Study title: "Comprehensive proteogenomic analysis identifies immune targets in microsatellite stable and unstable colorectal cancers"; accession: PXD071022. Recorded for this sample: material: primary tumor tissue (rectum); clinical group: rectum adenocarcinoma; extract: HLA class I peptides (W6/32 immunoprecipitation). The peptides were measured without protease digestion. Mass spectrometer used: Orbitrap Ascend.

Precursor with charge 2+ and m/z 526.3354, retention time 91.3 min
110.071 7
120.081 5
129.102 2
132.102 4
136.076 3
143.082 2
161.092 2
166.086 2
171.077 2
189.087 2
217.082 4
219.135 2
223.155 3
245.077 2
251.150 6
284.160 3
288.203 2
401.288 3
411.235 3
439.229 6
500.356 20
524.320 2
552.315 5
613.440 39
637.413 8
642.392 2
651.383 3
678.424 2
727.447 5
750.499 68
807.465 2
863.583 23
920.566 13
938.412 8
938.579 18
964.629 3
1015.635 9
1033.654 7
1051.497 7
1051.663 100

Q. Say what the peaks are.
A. 110.071 = immonium H | 132.102 = y(1) | 161.092 = a(2) | 171.077 = b(2)-H2O | 189.087 = b(2) | 223.155 = int. LH-CO | 251.150 = int. LH | 284.160 = b(3)-H2O | 288.203 = y(2) | 401.288 = y(3) | 411.235 = a(4) | 439.229 = b(4) | 500.356 = y(4) | 524.320 = a(5) | 552.315 = b(5) | 613.440 = y(5) | 651.383 = b(6) | 750.499 = y(6) | 863.583 = y(7) | 920.566 = b(8) | 964.629 = y(8) | 1051.663 = parent

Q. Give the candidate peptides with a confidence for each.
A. STLHLVLRL (99%)

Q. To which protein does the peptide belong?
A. Ubiquitin-ribosomal protein eL40 fusion protein (UBA52, P62987), residues 65 to 73 (shared; other genes: 3).

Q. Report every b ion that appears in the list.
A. b2, b4, b5, b6 and b8.

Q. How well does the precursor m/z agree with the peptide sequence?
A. The theoretical m/z is 526.3348, which gives an error of +1.2 ppm.

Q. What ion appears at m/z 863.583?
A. The peak at m/z 863.583 belongs to y(7), i.e. the last 7 residues (LHLVLRL), charge 1+.